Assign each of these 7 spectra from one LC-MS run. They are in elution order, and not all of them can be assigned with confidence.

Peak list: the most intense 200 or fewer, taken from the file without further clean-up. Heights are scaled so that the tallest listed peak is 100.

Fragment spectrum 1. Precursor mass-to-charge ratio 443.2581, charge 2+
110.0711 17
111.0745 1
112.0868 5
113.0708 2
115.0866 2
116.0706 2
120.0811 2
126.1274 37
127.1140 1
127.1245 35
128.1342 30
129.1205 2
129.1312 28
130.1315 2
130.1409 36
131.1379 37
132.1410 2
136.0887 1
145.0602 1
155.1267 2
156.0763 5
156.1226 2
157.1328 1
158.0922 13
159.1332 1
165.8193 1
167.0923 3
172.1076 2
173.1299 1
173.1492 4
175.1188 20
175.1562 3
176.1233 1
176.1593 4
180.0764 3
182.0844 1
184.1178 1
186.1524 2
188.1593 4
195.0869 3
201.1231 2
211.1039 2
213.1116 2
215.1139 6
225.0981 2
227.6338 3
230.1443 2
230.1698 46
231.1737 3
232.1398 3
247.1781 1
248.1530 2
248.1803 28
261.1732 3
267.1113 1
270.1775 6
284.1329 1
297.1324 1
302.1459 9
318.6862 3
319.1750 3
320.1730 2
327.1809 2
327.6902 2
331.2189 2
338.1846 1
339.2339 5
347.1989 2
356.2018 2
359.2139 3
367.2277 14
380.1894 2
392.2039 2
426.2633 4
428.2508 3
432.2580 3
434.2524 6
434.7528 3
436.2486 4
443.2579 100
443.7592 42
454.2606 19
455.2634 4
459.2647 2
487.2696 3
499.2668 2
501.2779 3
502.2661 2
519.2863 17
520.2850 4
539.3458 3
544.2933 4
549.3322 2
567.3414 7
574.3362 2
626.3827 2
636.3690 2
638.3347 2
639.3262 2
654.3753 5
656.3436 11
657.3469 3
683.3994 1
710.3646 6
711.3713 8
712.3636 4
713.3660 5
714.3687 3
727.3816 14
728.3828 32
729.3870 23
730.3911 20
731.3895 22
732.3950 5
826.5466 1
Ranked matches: unidentified
Precursor neutral mass: 884.502 Da

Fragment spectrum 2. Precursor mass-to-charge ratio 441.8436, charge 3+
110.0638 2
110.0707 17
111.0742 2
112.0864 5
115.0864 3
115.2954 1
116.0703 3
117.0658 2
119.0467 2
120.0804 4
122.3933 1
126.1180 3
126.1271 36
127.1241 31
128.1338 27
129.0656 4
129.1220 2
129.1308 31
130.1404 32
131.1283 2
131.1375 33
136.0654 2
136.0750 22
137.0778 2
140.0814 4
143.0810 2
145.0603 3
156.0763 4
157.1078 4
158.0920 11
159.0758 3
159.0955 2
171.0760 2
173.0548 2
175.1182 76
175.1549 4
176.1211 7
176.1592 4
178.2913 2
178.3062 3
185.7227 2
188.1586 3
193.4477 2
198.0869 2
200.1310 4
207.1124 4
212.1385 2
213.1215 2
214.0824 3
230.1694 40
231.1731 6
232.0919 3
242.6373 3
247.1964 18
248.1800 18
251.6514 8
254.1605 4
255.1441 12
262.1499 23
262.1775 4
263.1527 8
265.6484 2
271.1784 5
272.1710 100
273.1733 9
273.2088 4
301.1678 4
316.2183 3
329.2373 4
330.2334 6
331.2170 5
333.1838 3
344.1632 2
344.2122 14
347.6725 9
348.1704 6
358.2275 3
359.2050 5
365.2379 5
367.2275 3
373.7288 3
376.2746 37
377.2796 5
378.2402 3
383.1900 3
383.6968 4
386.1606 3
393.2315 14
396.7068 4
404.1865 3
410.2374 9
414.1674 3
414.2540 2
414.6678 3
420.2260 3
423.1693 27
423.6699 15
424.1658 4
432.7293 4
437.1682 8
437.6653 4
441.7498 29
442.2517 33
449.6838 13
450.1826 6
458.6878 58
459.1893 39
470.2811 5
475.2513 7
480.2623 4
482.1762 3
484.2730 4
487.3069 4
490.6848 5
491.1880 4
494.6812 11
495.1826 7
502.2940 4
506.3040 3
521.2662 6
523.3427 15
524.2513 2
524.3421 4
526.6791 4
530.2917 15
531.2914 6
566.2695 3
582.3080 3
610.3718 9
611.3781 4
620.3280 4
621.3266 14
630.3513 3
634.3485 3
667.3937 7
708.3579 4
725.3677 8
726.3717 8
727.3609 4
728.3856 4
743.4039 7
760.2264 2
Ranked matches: no peptide assigned
Precursor neutral mass: 1322.509 Da

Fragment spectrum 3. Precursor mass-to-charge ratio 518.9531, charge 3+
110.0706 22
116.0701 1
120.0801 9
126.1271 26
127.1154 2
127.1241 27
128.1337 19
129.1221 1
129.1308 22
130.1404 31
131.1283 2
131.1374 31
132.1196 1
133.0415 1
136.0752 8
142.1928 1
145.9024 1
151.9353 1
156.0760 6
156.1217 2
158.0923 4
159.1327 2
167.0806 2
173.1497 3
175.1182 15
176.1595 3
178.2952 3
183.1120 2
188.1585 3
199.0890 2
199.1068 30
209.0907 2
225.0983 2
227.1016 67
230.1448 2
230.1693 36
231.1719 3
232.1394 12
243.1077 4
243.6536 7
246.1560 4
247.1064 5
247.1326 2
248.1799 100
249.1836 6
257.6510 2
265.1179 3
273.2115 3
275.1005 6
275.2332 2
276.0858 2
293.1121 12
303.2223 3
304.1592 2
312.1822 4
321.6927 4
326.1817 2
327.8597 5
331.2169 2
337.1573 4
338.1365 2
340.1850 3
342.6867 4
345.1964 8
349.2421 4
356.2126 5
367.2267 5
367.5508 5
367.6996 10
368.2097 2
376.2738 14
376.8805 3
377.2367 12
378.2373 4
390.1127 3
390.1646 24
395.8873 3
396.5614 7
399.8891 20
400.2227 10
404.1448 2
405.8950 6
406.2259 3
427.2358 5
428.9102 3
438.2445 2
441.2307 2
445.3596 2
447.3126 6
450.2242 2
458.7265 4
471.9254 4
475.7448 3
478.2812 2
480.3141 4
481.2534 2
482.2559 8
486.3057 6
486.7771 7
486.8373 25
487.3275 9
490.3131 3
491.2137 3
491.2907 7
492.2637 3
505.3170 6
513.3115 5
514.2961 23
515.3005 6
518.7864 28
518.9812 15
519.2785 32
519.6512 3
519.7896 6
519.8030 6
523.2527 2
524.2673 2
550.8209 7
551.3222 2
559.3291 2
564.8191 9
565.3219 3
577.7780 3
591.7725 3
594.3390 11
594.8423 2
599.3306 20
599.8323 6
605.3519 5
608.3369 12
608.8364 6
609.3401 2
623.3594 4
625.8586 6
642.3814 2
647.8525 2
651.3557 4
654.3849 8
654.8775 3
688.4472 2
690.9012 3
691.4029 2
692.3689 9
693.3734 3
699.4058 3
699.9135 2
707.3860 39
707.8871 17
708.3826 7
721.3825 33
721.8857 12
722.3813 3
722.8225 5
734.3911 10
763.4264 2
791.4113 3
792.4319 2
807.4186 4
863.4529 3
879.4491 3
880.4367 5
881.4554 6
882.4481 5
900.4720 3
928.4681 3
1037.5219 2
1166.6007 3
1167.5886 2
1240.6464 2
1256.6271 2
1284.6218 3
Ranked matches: unassigned
Precursor neutral mass: 1553.837 Da

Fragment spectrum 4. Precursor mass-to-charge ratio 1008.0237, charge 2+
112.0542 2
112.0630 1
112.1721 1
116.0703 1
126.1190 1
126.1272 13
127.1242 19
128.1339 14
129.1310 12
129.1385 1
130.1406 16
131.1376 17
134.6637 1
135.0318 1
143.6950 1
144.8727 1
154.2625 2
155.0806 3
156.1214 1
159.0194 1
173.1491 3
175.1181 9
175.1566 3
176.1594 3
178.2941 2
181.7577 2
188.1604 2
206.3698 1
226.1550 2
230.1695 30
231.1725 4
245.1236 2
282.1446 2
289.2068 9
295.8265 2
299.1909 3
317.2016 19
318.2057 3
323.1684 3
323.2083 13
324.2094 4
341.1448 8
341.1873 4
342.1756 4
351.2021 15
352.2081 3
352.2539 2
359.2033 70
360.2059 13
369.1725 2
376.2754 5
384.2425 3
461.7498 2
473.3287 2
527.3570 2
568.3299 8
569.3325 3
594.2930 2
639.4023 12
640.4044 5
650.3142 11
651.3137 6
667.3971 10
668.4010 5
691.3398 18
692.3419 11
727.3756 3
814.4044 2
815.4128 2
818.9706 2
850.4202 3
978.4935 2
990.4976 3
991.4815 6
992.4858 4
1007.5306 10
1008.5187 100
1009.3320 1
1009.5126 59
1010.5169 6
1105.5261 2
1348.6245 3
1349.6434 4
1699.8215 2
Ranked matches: {"[+229.1629]-SPPGVPGADPPSPGVDPSR": "90%"}
Backbone bonds with an ion: 7 of 18
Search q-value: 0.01
Precursor neutral mass: 2014.033 Da
Assigned peaks:
359.20 y3
230.17 intact tag
317.20 b1
127.12 reporter
131.14 reporter
130.14 reporter
351.20 int PPGV
128.13 reporter
126.13 reporter
360.21 y3 M+1
639.40 a5
129.13 reporter
667.40 b5
289.21 a1
175.12 y1
341.14 int PGAD
568.33 b4
991.48 y10-NH3
640.40 a5 M+1
668.40 b5 M+1
342.18 y3-NH3
992.49 y10-NH3 M+1
231.17 intact tag M+1
727.38 y7
155.08 int PG
318.21 b1 M+1
352.21 int PPGV M+1
990.50 y10-H2O
569.33 b4 M+1
282.14 int PPS
814.40 y8
1105.53 y11-H2O
815.41 y8 M+1
245.12 y2-NH3
126.12 reporter
129.14 reporter

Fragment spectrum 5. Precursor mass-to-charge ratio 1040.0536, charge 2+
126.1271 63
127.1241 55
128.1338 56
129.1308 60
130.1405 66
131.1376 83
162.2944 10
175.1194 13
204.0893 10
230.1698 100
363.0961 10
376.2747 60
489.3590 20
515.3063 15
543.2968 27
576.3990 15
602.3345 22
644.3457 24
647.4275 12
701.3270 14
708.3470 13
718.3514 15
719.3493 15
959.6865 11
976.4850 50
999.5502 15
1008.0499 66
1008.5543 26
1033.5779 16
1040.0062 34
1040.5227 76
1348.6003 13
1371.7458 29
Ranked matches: {"[+229.1629]-M[+15.9949]TETPIQEEQASIK[+229.1629]": "90%"}
Backbone bonds with an ion: 6 of 13
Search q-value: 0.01
Precursor neutral mass: 2078.093 Da
Assigned peaks:
230.17 intact tag
131.14 reporter
1008.05 p-CH4SO(2+)
130.14 reporter
126.13 reporter
376.27 y1
129.13 reporter
128.13 reporter
127.12 reporter
1371.75 y10
543.30 b3-CH4SO
1008.55 p-CH4SO(2+) M+1
644.35 b4-CH4SO
489.36 y2
1033.58 y7
576.40 y3
708.35 b4
647.43 y4

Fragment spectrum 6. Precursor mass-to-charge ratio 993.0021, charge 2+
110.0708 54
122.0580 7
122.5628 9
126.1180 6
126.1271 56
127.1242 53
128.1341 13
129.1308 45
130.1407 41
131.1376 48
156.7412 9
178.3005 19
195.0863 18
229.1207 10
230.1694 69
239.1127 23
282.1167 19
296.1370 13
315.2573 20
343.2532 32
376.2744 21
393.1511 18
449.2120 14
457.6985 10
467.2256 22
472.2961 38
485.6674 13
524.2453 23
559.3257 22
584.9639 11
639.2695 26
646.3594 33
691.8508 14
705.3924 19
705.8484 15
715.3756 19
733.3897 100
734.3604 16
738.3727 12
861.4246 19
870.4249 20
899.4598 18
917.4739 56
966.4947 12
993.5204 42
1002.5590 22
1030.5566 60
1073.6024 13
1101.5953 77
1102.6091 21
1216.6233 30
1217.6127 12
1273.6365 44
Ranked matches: not identified
Precursor neutral mass: 1983.990 Da

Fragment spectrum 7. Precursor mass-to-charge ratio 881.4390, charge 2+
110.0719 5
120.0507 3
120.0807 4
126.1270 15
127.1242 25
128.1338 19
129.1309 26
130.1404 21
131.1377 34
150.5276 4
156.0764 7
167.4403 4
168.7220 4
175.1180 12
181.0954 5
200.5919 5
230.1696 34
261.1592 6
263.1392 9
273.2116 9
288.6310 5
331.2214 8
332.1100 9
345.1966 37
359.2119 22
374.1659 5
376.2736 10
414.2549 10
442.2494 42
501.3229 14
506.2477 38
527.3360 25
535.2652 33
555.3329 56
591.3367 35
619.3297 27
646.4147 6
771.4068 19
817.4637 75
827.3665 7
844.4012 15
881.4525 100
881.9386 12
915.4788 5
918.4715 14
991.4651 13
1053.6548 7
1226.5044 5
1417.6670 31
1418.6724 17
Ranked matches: {"[+229.1629]-DPTVEFPPDLC[+57.0215]SR": "75%"}
Precursor neutral mass: 1760.863 Da
Assigned peaks:
442.25 b2
345.20 b1
131.14 reporter
230.17 intact tag
535.27 y4
1417.67 y12
129.13 reporter
127.12 reporter
130.14 reporter
771.41 b5
128.13 reporter
1418.67 y12 M+1
844.40 y7
126.13 reporter
918.47 b6
991.47 y8
175.12 y1
414.25 a2
827.37 y7-NH3
120.08 imm(F)

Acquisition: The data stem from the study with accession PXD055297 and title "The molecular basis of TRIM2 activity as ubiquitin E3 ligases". The study's record names Homo sapiens and Mus musculus. Recorded for this sample: method: TMT isobaric labelling, high pH reversed-phase fractionation, nanoLC-MS/MS DDA; fraction: fraction 7. The sample was digested using trypsin. The fragments were produced by HCD.